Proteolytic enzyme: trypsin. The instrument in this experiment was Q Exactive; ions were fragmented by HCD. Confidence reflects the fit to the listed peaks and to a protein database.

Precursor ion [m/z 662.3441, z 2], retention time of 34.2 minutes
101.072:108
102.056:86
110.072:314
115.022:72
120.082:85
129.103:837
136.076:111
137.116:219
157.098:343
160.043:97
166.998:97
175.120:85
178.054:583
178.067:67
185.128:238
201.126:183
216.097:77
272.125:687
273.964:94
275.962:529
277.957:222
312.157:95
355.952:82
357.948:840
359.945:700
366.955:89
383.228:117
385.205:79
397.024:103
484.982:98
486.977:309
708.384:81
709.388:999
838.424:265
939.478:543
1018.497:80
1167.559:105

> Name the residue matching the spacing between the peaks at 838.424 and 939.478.
The two peaks differ by 101.054; this matches threonine (T), residue mass 101.048.

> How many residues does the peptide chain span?
Length: 12 residues.

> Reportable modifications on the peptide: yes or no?
Yes, record a heavy SILAC label on R12.

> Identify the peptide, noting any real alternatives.
GVDLTEPTQPTR[Label:13C(6)15N(4)]
Estimated probability: 0.99
Could also be: none

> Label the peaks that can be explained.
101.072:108 imm(Q)
102.056:86 imm(E)
110.072:314 none
115.022:72 none
120.082:85 none
129.103:837 a2
136.076:111 none
137.116:219 none
157.098:343 b2
160.043:97 none
166.998:97 none
175.120:85 none
178.054:583 none
178.067:67 none
185.128:238 y1
201.126:183 none
216.097:77 none
272.125:687 b3
273.964:94 none
275.962:529 none
277.957:222 none
312.157:95 none
355.952:82 none
357.948:840 none
359.945:700 none
366.955:89 none
383.228:117 y3
385.205:79 b4
397.024:103 none
484.982:98 none
486.977:309 none
708.384:81 none
709.388:999 y6
838.424:265 y7
939.478:543 y8
1018.497:80 none
1167.559:105 none

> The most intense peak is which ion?
The peak at m/z 709.388 is the ion y6, which here means the last 6 residues (PTQPTR), charge 1+.

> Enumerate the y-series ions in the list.
y1, y3, y6, y7 and y8.